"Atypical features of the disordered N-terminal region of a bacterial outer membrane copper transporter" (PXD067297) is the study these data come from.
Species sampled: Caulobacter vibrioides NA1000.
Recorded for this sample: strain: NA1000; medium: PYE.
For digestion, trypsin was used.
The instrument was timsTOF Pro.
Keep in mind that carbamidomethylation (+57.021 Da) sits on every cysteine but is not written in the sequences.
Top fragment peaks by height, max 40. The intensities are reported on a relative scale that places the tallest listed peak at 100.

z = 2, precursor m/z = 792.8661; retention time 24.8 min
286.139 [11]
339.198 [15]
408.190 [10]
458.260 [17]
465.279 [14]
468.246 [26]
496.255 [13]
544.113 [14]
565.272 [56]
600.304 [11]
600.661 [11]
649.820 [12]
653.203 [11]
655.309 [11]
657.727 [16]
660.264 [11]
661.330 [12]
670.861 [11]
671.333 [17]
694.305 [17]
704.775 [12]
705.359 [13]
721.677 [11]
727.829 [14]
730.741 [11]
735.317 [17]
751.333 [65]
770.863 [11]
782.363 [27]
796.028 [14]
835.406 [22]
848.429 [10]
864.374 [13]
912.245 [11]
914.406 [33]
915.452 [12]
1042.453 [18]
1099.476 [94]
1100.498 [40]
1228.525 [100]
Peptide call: GVTVEGQYGEENFR
Conf.: 99%
Modified residues: none | Calculated mass: 1583.7216 Da | Matched intensity: 52% | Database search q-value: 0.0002 | Source protein: TonB-dependent receptor (CCNA_00210, A0A0H3C4Q2) | Organism: Caulobacter vibrioides | Precursor neutral mass: 1583.718 Da | Specificity: one end was not made by the enzyme
Peak labels:
286.139 [11] (int(VEG))
339.198 [15] (b4-H2O)
408.190 [10] (?)
458.260 [17] (?)
465.279 [14] (?)
468.246 [26] (b5-H2O)
496.255 [13] (?)
544.113 [14] (?)
565.272 [56] (y4)
600.304 [11] (?)
600.661 [11] (?)
649.820 [12] (?)
653.203 [11] (?)
655.309 [11] (?)
657.727 [16] (?)
660.264 [11] (?)
661.330 [12] (?)
670.861 [11] (?)
671.333 [17] (b7)
694.305 [17] (y5)
704.775 [12] (?)
705.359 [13] (?)
721.677 [11] (?)
727.829 [14] (?)
730.741 [11] (?)
735.317 [17] (?)
751.333 [65] (y6)
770.863 [11] (?)
782.363 [27] (?)
796.028 [14] (?)
835.406 [22] (?)
848.429 [10] (?)
864.374 [13] (?)
912.245 [11] (?)
914.406 [33] (y7)
915.452 [12] (?)
1042.453 [18] (y8)
1099.476 [94] (y9)
1100.498 [40] (?)
1228.525 [100] (y10)